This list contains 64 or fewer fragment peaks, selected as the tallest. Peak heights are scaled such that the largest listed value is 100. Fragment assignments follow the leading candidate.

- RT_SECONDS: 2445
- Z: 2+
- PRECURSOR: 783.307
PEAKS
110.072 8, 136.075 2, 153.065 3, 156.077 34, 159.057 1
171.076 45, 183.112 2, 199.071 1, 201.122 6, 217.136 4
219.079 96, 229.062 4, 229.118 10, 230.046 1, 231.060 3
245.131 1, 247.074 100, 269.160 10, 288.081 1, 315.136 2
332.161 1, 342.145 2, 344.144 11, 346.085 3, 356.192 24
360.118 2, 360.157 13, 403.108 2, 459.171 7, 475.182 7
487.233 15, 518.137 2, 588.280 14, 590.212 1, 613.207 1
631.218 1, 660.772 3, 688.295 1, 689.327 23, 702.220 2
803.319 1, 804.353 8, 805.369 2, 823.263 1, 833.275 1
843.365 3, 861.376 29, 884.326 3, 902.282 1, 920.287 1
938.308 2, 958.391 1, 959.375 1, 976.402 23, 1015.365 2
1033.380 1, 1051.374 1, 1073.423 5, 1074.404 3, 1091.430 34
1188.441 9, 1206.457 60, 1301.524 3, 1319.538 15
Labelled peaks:
y1 156.077
y2 269.160
y3 356.192
y4 487.233
y5 588.280
y6 689.327
y7 804.353
y8 861.376
y9 976.402
y10 1091.430
y11 1206.457
y12 1319.538
b2 247.074
b3 360.157
b4 475.182
b5 590.212
y8-H2O 843.365
y9-H2O 958.391
y10-H2O 1073.423
y11-H2O 1188.441
y12-H2O 1301.524
b2-H2O 229.062
b3-H2O 342.145
a2 219.079
a3 332.161
internal SL-H2O 183.112
internal SL 201.122
internal ML-CO 217.136
internal LD 229.118
internal DD 231.060
internal ML 245.131
internal DDG 288.081
internal LDD 344.144
internal DDD 346.085
internal DDDG 403.108
internal LDDD 459.171
immonium H 110.072
What it could be:
1. DMLDDDGDTTMSLH (confidence 99%)
Monoisotopic mass: 1564.6021 Da
Matched intensity: 87%
From protein: C-type lectin domain family 1 member A (CLEC1A, Q8NC01)
Protein positions: 10-23
Residues whose order the peaks leave open: D1-M2

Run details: The origin of the sample is Homo sapiens. Fragmentation mode: HCD.